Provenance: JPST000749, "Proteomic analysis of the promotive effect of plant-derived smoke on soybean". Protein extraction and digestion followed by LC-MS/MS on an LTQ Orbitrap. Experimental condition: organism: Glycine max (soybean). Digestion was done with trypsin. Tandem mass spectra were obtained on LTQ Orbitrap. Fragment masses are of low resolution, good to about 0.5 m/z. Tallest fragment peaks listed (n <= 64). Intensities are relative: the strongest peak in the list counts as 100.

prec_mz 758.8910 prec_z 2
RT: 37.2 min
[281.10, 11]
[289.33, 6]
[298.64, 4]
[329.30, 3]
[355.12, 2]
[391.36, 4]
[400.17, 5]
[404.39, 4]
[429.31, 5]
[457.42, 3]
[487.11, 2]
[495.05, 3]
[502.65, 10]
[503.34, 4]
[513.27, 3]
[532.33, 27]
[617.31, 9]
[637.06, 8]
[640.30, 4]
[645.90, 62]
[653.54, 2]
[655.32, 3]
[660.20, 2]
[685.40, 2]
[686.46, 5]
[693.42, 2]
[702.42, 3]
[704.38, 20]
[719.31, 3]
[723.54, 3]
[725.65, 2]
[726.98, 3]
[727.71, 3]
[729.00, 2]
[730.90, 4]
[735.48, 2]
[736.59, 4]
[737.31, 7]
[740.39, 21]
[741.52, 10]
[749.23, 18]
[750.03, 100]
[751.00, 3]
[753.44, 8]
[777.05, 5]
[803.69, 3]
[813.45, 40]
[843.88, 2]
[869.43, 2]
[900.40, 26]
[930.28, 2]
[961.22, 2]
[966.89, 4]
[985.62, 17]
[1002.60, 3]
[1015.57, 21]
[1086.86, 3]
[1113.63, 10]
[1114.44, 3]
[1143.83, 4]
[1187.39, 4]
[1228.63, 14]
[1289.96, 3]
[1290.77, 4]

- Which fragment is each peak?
  y2 +NR (289.33); y3 +D (404.39); y4 +Q (532.33); y7 +PAI (813.45); y8 +S (900.40); y9 +D (1015.57); y12 +FGA (1290.77); y12²⁺ (645.90); y13²⁺ +I (702.42); b6 (617.31); b7 +S (704.38); b10 +PAI (985.62); b11 +Q (1113.63); b12 +D (1228.63); b7-H2O (686.46); p-H2O²⁺ (750.03); b11 13C (1114.44)

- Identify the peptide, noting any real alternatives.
  1. LIFGADSPAIQDNR, confident, 99%

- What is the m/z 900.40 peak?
  The identity of the m/z 900.40 peak is y8: the last 8 residues (SPAIQDNR), charge 1+.

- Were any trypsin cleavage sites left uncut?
  Missed cleavages: none.

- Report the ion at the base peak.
  Identity of m/z 750.03: p-H2O²⁺ - the whole peptide after loss of water.